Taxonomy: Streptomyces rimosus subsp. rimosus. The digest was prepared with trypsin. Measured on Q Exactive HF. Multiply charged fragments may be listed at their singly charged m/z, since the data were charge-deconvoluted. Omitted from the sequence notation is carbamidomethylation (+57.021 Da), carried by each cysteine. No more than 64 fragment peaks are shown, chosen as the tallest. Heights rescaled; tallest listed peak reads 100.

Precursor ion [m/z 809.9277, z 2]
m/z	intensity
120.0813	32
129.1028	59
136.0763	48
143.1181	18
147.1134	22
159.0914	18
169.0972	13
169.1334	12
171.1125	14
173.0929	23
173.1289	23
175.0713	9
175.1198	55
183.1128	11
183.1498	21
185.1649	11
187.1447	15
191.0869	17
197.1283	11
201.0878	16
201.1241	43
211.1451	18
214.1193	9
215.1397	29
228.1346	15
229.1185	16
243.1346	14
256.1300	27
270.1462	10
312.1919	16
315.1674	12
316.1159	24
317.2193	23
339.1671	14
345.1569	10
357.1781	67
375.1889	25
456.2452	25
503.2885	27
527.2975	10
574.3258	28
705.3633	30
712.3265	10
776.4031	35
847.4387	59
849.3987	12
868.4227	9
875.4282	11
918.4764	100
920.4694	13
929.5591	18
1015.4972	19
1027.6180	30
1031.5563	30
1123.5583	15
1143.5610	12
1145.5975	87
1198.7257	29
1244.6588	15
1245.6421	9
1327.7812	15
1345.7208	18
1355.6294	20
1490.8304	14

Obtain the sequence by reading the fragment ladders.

A precursor at m/z 809.9277 with charge 2+ means a neutral mass of 1617.841 Da.

y series from the C-terminal end, starting value H2O + H+ (19.018):
y1 147.1134: +128.0956 = K
y3 317.2193: +170.1059 = a gap that fits A + V, or G + L/I (order open)
y? 503.2885: +186.0692 = a gap that fits W, or A + D, or E + G (order open)
y? 574.3258: +71.0373 = A
y? 705.3633: +131.0375 = M
y? 776.4031: +71.0398 = A
y? 847.4387: +71.0356 = A
y? 918.4764: +71.0377 = A
y? 1031.5563: +113.0799 = L/I
y? 1145.5975: +114.0412 = N
y? 1244.6588: +99.0613 = V
y? 1345.7208: +101.0620 = T
What is left from the last y ion to MH+: 273.13 = a gap that fits C(+57.02) + L/I, or S + W (order open)

b series (read from the N-terminus; start 1.007, a proton):
b2 175.0713: +174.0640 = a mass that would fit S + S
b4 375.1889: +200.1176 = a gap that fits L/I + S, or T + V (order open)

From b 175.0713, y 1345.7208 and the neutral mass: 99.06 = V

So far the sequence reads (174.0640 Da)VTVNLAAAMA(186.0692 Da)(170.1059 Da)K, with masses in place of the unread parts. L stands for leucine or isoleucine, which have the same mass.

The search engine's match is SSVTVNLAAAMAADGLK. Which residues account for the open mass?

Gap 174.0640 -> SS (174.064)
Gap 186.0692 -> AD (186.064)
Gap 170.1059 -> GL (170.106)
Its calculated mass is 1617.840 Da, and the precursor gives 1617.841.

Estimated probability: 99%
Identified fragments: 129.1028 -> y1-18 | 143.1181 -> int GL-28 | 147.1134 -> y1 | 171.1125 -> int GL | 173.1289 -> int VT-28 | 175.0713 -> b2 | 183.1128 -> int VT-18 | 201.1241 -> int VT | 214.1193 -> int VN | 228.1346 -> int NL | 256.1300 -> b3-18 | 315.1674 -> int TVN | 317.2193 -> y3 | 357.1781 -> b4-18 | 375.1889 -> b4 | 456.2452 -> b5-18 | 503.2885 -> y5 | 574.3258 -> y6 | 705.3633 -> y7 | 776.4031 -> y8 | 847.4387 -> y9 | 918.4764 -> y10 | 1031.5563 -> y11 | 1145.5975 -> y12 | 1244.6588 -> y13 | 1345.7208 -> y14